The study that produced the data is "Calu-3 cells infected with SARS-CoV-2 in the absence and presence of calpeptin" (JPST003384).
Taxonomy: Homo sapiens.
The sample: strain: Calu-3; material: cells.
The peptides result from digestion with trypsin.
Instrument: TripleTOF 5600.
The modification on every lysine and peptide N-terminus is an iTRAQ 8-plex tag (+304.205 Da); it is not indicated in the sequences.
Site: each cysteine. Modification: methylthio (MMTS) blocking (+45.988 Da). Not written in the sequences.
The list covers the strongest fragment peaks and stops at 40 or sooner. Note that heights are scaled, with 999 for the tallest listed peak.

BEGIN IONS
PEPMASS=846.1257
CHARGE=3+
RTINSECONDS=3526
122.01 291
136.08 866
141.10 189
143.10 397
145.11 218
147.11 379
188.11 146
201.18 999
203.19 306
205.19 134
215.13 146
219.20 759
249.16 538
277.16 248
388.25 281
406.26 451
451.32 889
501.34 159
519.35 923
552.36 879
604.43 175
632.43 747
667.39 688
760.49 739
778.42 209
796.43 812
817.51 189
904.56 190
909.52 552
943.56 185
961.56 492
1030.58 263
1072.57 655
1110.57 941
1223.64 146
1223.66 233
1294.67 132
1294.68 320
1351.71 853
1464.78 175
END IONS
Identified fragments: 451.32 y1, 552.36 y2, 667.39 y3, 796.43 y4, 909.52 y5, 1072.57 y6, 406.26 b1, 519.35 b2, 632.43 b3, 760.49 b4, 817.51 b5, 961.56 b7, 1110.57 b8, 1223.64 b9, 1294.68 b10, 1351.71 b11, 1464.78 b12, 778.42 y4-H2O, 501.34 b2-H2O, 943.56 b7-H2O, 604.43 a3, 249.16 internal IY-CO, 277.16 internal IY, 136.08 immonium Y
Ranked matches:
- TLLQGSGCLAGIYLEDTK | 99%
Molecular formula: C97[13C]14H186N26[15N]2O34S2 | Monoisotopic mass: 2535.3538 Da | Share of listed intensity explained: 72% | Backbone bonds with an ion: 16 of 17 | Species: Homo sapiens | Precursor neutral mass: 2535.355 Da